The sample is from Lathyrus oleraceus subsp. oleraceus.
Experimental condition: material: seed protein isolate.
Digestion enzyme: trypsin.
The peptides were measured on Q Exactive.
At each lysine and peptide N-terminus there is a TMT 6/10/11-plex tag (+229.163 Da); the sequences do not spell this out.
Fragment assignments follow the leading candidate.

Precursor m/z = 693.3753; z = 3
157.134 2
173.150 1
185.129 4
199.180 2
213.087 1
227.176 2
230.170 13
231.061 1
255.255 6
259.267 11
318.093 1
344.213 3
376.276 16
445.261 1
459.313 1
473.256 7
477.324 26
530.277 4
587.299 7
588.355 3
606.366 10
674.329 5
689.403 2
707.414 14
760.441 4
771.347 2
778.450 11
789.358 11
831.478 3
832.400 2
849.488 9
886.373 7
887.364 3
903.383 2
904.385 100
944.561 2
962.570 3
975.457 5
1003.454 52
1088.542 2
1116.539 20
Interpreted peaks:
376.276 y1+ +K
477.324 y2+ +T
606.366 y3+ +E
707.414 y4+ +T
778.450 y5+ +A
849.488 y6+ +A
962.570 y7+ +I
344.213 b1+ +N
473.256 b2+ +E
530.277 b3+ +G
587.299 b4+ +G
674.329 b5+ +S
789.358 b6+ +D
904.385 b7+ +D
1003.454 b8+ +V
1116.539 b9+ +I
459.313 y2-H2O+
588.355 y3-H2O+
689.403 y4-H2O+
760.441 y5-H2O+
831.478 y6-H2O+
944.561 y7-H2O+
771.347 b6-H2O+
886.373 b7-H2O+
887.364 b7-NH3+
445.261 a2+
975.457 a8+
1088.542 a9+
157.134 int IA-CO
185.129 int IA
199.180 int II-CO
227.176 int II
231.061 int DD
318.093 int SDD
230.170 intact tag
Candidate sequences:
* NEGGSDDVIIAATETK (99%)
Modified residues: only the fixed ones
Monoisotopic mass: 2077.0945 Da
Precursor mass error: +4.6 ppm
Backbone bonds with an ion: 15 of 15
Organism: Pisum sativum
Measured neutral mass: 2077.104 Da
Residues whose order the peaks leave open: none